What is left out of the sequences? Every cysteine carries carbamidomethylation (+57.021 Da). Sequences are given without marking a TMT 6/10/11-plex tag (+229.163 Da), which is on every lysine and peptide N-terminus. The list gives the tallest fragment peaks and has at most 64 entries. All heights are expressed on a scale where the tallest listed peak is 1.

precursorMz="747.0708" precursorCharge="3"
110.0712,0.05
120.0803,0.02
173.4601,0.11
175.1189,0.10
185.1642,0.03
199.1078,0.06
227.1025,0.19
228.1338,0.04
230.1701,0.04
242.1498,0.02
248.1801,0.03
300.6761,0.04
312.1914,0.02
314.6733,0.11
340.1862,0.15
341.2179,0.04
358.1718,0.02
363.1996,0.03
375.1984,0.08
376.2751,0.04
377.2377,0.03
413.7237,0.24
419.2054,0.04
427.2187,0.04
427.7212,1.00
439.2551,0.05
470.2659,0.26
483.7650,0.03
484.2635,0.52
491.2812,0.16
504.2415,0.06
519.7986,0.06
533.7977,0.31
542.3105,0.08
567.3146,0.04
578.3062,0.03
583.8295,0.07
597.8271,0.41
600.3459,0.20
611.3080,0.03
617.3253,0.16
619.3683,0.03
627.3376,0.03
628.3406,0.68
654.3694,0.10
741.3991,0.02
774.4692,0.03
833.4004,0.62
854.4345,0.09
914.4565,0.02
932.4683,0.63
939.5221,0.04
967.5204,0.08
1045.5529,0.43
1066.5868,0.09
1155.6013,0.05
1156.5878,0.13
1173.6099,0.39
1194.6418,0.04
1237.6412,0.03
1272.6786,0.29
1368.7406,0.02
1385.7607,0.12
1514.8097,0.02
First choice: FNHPEIVQLVSELEAER
Match confidence: 0.99
Elemental formula: C97[13C]4H160N25[15N]O31 | Calculated monoisotopic mass: 2238.1847 Da | Backbone bonds with an ion: 14 of 16 | Source protein: 5'-deoxynucleotidase HDDC2 (HDDC2, Q7Z4H3) | Position in protein: 175-191 | Protein's organism: Homo sapiens | Order not fixed by the main ion series: S11-E12, A15-E16
Ions assigned: [(175.1189, "y_1+"), (375.1984, "y_3+"), (504.2415, "y_4+"), (617.3253, "y_5+"), (833.4004, "y_7+"), (932.4683, "y_8+"), (1045.5529, "y_9+"), (1173.6099, "y_10+"), (1272.6786, "y_11+"), (1385.7607, "y_12+"), (1514.8097, "y_13+"), (377.2377, "b_1+"), (491.2812, "b_2+"), (628.3406, "b_3+"), (314.6733, "b_3++"), (363.1996, "b_4++"), (854.4345, "b_5+"), (427.7212, "b_5++"), (967.5204, "b_6+"), (484.2635, "b_6++"), (1066.5868, "b_7+"), (533.7977, "b_7++"), (1194.6418, "b_8+"), (597.8271, "b_8++"), (654.3694, "b_9++"), (358.1718, "y_3-NH3+"), (914.4565, "y_8-H2O+"), (1155.6013, "y_10-H2O+"), (1156.5878, "y_10-NH3+"), (578.3062, "y_10-H2O++"), (1368.7406, "y_12-NH3+"), (611.3080, "b_3-NH3+"), (419.2054, "b_5-NH3++"), (600.3459, "a_3+"), (939.5221, "a_6+"), (741.3991, "p-NH3+++"), (199.1078, "int. PE-CO"), (227.1025, "int. PE"), (228.1338, "int. VQ"), (242.1498, "int. QL"), (340.1862, "int. PEI"), (341.2179, "int. IVQ"), (439.2551, "int. PEIV"), (567.3146, "int. PEIVQ"), (110.0712, "imm(H)"), (120.0803, "imm(F)"), (230.1701, "intact tag")]

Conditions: Organism(s): Homo sapiens. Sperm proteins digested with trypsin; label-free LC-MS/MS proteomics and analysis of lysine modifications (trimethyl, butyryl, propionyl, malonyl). Sample details: material: sperm from semen; clinical group: normal. Proteins were proteolysed with trypsin. The measurements used Orbitrap Fusion as the mass spectrometer and HCD for fragmentation.